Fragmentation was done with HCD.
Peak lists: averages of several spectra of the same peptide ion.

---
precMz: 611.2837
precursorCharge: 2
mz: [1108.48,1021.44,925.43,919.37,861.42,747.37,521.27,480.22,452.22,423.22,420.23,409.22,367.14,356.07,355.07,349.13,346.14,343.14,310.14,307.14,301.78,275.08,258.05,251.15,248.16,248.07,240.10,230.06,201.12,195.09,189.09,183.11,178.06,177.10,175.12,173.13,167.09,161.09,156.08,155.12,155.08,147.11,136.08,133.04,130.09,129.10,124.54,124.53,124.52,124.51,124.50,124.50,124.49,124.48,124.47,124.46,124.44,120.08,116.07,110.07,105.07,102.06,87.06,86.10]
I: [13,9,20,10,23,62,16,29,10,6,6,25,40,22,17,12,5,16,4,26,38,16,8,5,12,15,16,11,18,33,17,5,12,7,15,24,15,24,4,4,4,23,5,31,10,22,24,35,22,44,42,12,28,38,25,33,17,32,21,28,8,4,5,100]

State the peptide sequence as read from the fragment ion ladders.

Precursor m/z = 611.2837, charge = 2+, neutral mass = 1220.553 Da.

y series from the C-terminal end, starting value H2O + H+ (19.018):
y1 147.11: +128.09 = K
y 307.14: +160.03 = a mass that would fit C + G
y 420.23: +113.09 = L/I
y 521.27: +101.04 = T
y 747.37: +226.10 = a mass that would fit E + P
y 861.42: +114.05 = N
y 1021.44: +160.02 = a mass that would fit C + G
y 1108.48: +87.04 = S
Remaining mass between the last y ion and MH+: 113.08 = L/I

Sequence with mass gaps: LS[gap 160.02]N[gap 226.10]TL[gap 160.03]K. Any L could be I.

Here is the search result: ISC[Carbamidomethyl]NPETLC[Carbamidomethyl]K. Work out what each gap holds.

160.02: C[Carbamidomethyl], 160.031 by calculation
226.10: PE, 226.095 by calculation
160.03: C[Carbamidomethyl], 160.031 by calculation
Its calculated mass is 1220.553 Da, and the precursor gives 1220.553.

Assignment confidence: 99%
Peak identities: 86.10 immonium L/I, 87.06 immonium N, 102.06 immonium E, 129.10 y1-18, 130.09 y1-17, 133.04 immonium C(cam), 147.11 y1, 173.13 a2, 183.11 b2-18, 201.12 b2, 307.14 y2, 343.14 b3-18, 420.23 y3, 521.27 y4, 747.37 y6, 861.42 y7, 1021.44 y8, 1108.48 y9